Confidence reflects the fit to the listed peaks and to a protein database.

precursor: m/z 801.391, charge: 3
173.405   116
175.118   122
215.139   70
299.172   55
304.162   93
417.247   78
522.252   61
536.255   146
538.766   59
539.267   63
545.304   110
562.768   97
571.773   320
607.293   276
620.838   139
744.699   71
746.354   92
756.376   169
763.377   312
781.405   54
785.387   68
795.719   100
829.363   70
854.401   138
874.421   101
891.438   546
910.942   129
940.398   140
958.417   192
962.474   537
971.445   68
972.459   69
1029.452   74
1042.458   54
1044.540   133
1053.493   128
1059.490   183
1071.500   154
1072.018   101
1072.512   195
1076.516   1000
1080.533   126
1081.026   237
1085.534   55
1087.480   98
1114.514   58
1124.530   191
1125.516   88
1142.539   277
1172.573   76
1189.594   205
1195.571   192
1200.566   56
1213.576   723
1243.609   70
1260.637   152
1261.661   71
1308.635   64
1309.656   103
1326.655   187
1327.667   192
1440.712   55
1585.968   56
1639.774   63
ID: ELADDREELAALNAQW(diox)QLER, probability 90%
Calculated mass: 2401.1510 Da | Stretches of unproven order: E1-L2, A3-E7
Assigned peaks: y1 (175.118), a2 (215.139), internal ALN (299.172), y2 (304.162), y3 (417.247), b9++ (536.255), y8++ (538.766), y8++ iso1 (539.267), y4 (545.304), b10-H2O++ (562.768), b10++ (571.773), b11++ (607.293), y5-NH3 (746.354), b14++ (756.376), y5 (763.377), precursor-NH3+++ (795.719), b7 (829.363), y6-NH3 (874.421), y6 (891.438), b8-H2O (940.398), b8 (958.417), y7 (962.474), b9-H2O (1053.493), y8-NH3 (1059.490), b9 (1071.500), y18-NH3++ (1072.018), y18-NH3++ iso1 (1072.512), y8 (1076.516), y18++ (1080.533), y18++ iso1 (1081.026), b10-H2O (1124.530), b10-NH3 (1125.516), b10 (1142.539), y9-NH3 (1172.573), y9 (1189.594), b11-H2O (1195.571), b11 (1213.576), y10-NH3 (1243.609), y10 (1260.637), b12-H2O (1308.635), b12 (1326.655), b12 iso1 (1327.667), b13 (1440.712)

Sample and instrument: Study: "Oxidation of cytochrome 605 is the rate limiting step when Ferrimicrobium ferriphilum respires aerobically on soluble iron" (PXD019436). Sample from Ferrimicrobium acidiphilum DSM 19497. Conditions of this sample: strain: DSM 19497; material: cells. Proteolytic enzyme: trypsin. Run on Orbitrap Fusion, fragmented with HCD.